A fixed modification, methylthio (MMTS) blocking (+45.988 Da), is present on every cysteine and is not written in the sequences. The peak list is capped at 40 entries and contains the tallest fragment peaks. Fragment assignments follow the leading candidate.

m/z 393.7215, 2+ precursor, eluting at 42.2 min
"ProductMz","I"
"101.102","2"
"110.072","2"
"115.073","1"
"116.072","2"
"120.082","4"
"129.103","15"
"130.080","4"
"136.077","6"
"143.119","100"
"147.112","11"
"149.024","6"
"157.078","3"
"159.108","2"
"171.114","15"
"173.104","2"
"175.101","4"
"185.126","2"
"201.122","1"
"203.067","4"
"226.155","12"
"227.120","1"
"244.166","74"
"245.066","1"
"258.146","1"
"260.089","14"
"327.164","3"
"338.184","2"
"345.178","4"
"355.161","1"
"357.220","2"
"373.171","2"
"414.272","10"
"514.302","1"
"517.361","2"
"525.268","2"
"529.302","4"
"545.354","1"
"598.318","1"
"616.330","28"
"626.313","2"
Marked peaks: {"129.103": "y1-H2O", "143.119": "a2", "147.112": "y1", "171.114": "b2", "201.122": "int. LS", "203.067": "int. SD", "226.155": "y2-H2O", "244.166": "y2", "258.146": "b3", "260.089": "int. SDG", "345.178": "a4", "355.161": "b4-H2O", "373.171": "b4", "414.272": "y4", "525.268": "b6-H2O", "529.302": "y5", "598.318": "y6-H2O", "616.330": "y6"}
Top hit: GLSDGLPK - 98%
Modified residues: none
Elemental formula: C34H59N9O12
Calculated monoisotopic mass: 785.4283 Da
Mass error: +0.2 ppm
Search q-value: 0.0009
Observed mass: 785.428 Da

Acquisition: The analysed material came from Solanum tuberosum. Sample details: material: tuber tissue. The peptides result from digestion with trypsin. The instrument was Q Exactive.